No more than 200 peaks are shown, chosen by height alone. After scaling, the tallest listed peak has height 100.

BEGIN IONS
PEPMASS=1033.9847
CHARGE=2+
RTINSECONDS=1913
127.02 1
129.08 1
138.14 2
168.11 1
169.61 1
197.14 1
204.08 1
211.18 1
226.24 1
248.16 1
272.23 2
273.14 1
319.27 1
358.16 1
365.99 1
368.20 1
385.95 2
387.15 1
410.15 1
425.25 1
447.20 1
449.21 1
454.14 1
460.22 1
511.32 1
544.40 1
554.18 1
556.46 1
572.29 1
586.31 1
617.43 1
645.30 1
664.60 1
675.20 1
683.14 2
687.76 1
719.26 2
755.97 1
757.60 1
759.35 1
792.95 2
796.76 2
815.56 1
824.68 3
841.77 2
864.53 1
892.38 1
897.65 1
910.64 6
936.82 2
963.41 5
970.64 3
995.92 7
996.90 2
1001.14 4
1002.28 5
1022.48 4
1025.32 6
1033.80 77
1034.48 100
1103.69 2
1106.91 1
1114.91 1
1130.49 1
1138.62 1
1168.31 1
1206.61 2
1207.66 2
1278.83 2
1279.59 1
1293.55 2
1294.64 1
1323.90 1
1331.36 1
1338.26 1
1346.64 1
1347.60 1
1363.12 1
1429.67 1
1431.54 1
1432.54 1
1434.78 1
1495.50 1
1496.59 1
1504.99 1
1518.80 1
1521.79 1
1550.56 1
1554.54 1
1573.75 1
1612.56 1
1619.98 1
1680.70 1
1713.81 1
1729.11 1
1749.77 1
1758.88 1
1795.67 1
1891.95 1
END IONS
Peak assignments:
| m/z | ion |
|---|---|
| 248.16 | y2+ |
| 319.27 | y3+ |
| 719.26 | y6+ |
| 1206.61 | y11+ |
| 1293.55 | y12+ |
| 1495.50 | y14+ |
| 385.95 | b4+ |
| 572.29 | b5+ |
| 910.64 | b17++ |
| 129.08 | y1-H2O+ |
| 963.41 | y9-NH3+ |
| 368.20 | b4-H2O+ |
| 554.18 | b5-H2O+ |
| 358.16 | a4+ |
| 544.40 | a5+ |
| 645.30 | a6+ |
| 1025.32 | prec-H2O++ |
| 387.15 | b4+ 13C |
| 1207.66 | y11+ 13C |
| 1294.64 | y12+ 13C |
| 1496.59 | y14+ 13C |
Likeliest peptide: SQGLWTTSPESSSREDATK
Estimated probability: 98%
Mods: none | Molecular formula: C85H135N25O35 | Calculated mass: 2065.9552 Da | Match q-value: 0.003 | Protein match: Rho GTPase-activating protein 42 (Arhgap42, B2RQE8) | Position in protein: 642-660 | Species: Mus musculus | Measured neutral mass: 2065.955 Da | Stretches of unproven order: S1-L4, P9-S13, R14-D16, T18-K19

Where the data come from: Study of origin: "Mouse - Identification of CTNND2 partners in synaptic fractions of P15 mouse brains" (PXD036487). The sample was prepared from Mus musculus. Sample details: strain: Swiss; material: brain synaptic membrane fraction; time: postnatal day 15. Protease for the digest: trypsin. Instrument and fragmentation method: Orbitrap Fusion, HCD. Fragment m/z values are accurate only to about 0.5.